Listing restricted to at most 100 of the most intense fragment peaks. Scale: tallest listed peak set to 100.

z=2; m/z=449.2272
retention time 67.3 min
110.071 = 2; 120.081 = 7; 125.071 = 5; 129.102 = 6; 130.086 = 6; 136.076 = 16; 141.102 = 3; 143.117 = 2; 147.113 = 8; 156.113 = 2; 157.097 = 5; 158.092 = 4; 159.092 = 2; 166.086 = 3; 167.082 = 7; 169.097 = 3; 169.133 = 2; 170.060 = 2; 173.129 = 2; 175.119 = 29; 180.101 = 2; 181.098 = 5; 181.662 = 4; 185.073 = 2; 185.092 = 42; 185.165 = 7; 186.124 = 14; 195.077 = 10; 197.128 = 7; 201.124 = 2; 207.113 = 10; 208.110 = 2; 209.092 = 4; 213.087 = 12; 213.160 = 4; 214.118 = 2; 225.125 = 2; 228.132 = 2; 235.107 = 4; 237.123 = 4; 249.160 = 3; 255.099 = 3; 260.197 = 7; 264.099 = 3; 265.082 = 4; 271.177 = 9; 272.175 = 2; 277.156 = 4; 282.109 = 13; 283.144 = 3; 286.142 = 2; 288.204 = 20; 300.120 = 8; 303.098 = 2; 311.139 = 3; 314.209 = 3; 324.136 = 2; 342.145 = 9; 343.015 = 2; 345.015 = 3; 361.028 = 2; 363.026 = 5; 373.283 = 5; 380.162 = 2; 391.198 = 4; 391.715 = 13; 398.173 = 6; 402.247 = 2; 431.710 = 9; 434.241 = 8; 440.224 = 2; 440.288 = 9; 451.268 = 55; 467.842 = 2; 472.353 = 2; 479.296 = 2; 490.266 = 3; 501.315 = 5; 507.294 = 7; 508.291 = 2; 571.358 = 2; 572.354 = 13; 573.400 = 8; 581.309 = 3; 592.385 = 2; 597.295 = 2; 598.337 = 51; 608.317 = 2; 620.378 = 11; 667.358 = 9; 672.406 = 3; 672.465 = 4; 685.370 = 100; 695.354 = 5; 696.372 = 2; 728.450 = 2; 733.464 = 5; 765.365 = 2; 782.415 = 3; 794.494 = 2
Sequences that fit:
* DPSFYLR, 99%
Elemental formula: C42H60N10O12; Monoisotopic mass: 896.4392 Da; Explained intensity: 61%; Bond coverage: 6 of 6; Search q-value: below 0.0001; Protein match: Serine/threonine-protein kinase PknB (pknB, P9WI81); Species: Mycobacterium tuberculosis
Labelled peaks: y5 685.370, y3 451.268, y4 598.337, a2 185.092, y1 175.119, y2 288.204, imm. Y 136.076, b3-H2O 282.109, y6++ 391.715, b2 213.087, internal SF-CO 207.113, b2-H2O 195.077, y2-NH3 271.177, y5-H2O 667.358, b3 300.120, y3-NH3 434.241, imm. F 120.081, internal SFY 398.173, y1-NH3 158.092, internal SF 235.107, internal YL 277.156, internal YL-CO 249.160, y6 782.415, internal FY 311.139, y4-NH3 581.309, internal FY-CO 283.144, p-H2O++ 440.224, internal SFY-H2O 380.162

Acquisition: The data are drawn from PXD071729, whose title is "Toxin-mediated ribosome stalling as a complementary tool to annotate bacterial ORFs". Sample organism: Mycobacterium tuberculosis H37Rv. Digestion: trypsin. Acquired on Orbitrap Eclipse.